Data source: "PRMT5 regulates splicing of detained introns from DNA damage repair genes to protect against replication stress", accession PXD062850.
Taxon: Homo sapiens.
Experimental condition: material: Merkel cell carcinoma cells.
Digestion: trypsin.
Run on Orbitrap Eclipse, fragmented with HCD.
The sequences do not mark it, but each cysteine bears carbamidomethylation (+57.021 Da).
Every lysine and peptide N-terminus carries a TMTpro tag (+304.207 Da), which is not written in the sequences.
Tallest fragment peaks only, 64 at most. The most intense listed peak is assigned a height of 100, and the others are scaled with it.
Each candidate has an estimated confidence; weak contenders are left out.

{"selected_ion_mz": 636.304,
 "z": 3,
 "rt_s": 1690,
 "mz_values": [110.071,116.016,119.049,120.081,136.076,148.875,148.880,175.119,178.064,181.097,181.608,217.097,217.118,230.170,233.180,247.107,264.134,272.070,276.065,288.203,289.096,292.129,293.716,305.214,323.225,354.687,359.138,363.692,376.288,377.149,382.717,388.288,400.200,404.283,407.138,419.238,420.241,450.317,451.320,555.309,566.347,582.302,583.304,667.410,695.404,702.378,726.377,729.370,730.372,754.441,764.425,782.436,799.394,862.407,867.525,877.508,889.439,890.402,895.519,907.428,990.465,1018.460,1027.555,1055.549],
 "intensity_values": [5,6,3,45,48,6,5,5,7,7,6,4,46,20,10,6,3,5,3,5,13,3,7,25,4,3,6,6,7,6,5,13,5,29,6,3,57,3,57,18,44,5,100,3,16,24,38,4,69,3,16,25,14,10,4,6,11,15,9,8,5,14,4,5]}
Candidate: DYFCQYCDK (secure)
Formula: C72[13C]14H125N15[15N]4O25S2
Calculated monoisotopic mass: 1905.8887 Da
Share of listed intensity explained: 63%
Cleavages seen: 8 of 8
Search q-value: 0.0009
Organism: Homo sapiens
Residues the ladder does not order: none
Peak identities:
m/z 583.304: b2
m/z 730.372: b3
m/z 420.241: b1
m/z 451.320: y1
m/z 136.076: imm Y
m/z 120.081: imm F
m/z 566.347: y2
m/z 726.377: y3
m/z 305.214: cleaved tag
m/z 702.378: a3
m/z 555.309: a2
m/z 890.402: b4
m/z 1018.460: b5
m/z 289.096: internal-CQ
m/z 889.439: y4
m/z 862.407: a4
m/z 363.692: y3 2+
m/z 990.465: a5
m/z 264.134: internal-QY-CO
m/z 276.065: internal-CD
m/z 292.129: internal-QY
m/z 354.687: y3-H2O 2+